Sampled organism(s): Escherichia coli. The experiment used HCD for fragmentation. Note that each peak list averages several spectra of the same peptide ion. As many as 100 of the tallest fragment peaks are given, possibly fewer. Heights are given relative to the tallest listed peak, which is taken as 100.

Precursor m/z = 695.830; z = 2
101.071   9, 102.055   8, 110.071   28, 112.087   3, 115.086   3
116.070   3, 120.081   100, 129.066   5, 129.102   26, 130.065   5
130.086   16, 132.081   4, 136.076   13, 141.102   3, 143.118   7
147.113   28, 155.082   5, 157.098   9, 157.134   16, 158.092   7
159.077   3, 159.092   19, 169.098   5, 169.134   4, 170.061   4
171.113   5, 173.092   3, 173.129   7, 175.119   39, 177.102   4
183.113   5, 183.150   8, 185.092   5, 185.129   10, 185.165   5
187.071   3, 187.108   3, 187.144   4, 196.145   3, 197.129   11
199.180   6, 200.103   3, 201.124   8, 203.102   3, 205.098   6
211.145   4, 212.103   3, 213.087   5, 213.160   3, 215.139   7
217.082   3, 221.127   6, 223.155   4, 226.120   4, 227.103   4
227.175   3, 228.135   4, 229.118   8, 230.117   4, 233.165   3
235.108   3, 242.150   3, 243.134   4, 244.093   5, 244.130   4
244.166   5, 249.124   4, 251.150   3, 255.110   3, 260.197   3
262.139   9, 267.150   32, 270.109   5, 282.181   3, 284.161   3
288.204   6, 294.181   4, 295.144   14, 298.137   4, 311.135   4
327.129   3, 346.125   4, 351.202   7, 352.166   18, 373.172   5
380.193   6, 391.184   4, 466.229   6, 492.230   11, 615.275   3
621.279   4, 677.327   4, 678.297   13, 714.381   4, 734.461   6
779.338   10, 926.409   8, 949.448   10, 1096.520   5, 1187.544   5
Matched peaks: y1 = 147.113 | y2 = 262.139 | y3 = 391.184 | y4 = 492.230 | y5 = 621.279 | y6 = 678.297 | y7 = 779.338 | y8 = 926.409 | y10 = 1096.520 | b2 = 295.144 | b3 = 352.166 | y1-H2O = 129.102 | y1-NH3 = 130.086 | y2-H2O = 244.130 | y3-H2O = 373.172 | a2 = 267.150 | internal TED = 346.125 | Imm-E = 102.055 | Imm-F = 120.081
Rank 1: FFGLFTGETEDK (0.99)
Modified residues: none
Share of listed intensity explained: 40%
Bonds covered: 10 of 11
Organism: Escherichia coli